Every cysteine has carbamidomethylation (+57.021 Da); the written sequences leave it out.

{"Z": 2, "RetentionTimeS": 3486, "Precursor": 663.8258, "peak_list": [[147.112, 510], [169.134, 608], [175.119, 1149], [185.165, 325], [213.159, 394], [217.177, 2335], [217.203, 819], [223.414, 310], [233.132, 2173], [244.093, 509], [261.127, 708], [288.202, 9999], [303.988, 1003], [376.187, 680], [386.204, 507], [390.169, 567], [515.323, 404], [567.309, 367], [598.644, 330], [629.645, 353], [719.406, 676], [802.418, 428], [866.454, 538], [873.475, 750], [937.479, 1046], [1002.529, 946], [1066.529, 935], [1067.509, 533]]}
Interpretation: M(ox)IEAM(ox)GFTGPLK (99%)
PTMs: oxidation on M1 and oxidation on M5
Elemental formula: C58H95N13O18S2
Monoisotopic mass: 1325.6359 Da
Precursor error: +0.8 ppm
Explained intensity: 28%
Backbone bonds with an ion: 6 of 11
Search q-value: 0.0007
Species: Danio rerio
Precursor neutral mass: 1325.637 Da
Order not shown by the fragments: M1-I2, G6-F7, T8-L11
Assigned peaks: 147.11 (y(1)); 233.13 (a(2)); 261.13 (b(2)); 390.17 (b(3)); 515.32 (y(5)); 719.41 (y(7)); 866.45 (y(8)); 937.48 (y(9)); 1002.53 (y(10)-CH4SO); 1066.53 (y(10))

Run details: Sample: Danio rerio. Enzyme: trypsin. Instrument: Q Exactive HF, HCD.